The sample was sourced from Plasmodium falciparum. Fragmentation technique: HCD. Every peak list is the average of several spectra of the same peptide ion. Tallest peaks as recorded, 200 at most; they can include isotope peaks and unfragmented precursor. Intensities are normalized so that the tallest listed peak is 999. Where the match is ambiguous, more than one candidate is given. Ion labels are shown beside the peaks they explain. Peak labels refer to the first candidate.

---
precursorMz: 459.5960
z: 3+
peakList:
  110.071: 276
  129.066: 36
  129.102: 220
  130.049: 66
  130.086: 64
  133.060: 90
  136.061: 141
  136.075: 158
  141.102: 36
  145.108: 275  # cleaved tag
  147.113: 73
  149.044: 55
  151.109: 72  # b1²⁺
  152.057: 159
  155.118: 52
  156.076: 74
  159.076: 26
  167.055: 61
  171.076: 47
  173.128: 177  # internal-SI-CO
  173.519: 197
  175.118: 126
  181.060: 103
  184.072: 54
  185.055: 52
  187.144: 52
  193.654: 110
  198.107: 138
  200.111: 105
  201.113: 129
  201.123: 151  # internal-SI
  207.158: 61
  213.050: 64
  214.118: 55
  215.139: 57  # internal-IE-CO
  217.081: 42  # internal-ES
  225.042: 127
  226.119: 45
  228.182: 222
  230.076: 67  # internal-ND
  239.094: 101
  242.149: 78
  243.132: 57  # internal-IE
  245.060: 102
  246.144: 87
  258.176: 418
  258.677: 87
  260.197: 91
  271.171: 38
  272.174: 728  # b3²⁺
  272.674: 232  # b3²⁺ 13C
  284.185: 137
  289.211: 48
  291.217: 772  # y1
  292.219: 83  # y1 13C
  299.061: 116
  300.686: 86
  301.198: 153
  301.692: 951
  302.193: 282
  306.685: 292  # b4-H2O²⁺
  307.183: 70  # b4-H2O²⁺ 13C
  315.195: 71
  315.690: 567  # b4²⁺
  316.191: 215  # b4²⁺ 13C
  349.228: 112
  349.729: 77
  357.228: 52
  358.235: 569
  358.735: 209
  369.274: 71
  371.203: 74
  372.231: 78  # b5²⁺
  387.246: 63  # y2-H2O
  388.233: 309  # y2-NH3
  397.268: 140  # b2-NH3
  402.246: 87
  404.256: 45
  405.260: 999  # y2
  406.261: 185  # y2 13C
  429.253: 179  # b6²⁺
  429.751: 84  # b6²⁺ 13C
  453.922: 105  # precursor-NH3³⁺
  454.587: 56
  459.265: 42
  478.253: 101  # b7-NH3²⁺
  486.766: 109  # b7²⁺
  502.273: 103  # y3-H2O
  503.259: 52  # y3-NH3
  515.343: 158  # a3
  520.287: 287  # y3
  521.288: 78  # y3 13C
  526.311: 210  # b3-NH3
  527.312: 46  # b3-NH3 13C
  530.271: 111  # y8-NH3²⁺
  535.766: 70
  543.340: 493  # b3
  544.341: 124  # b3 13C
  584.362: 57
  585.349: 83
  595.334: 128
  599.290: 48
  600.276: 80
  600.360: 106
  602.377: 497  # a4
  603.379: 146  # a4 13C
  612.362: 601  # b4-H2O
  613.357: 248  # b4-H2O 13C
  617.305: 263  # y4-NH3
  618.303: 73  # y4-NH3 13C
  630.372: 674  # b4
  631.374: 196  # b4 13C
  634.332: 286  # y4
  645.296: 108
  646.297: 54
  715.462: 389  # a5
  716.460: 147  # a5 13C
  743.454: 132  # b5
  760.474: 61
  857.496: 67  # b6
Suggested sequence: [iTRAQ4plex]-RIESINDNK[iTRAQ4plex]
Assignment confidence: firm
Molecular formula: C52[13C]6H101N17[15N]2O19
Intensity explained: 58%
Bonds covered: 7 of 8
Order not shown by the fragments: I2-E3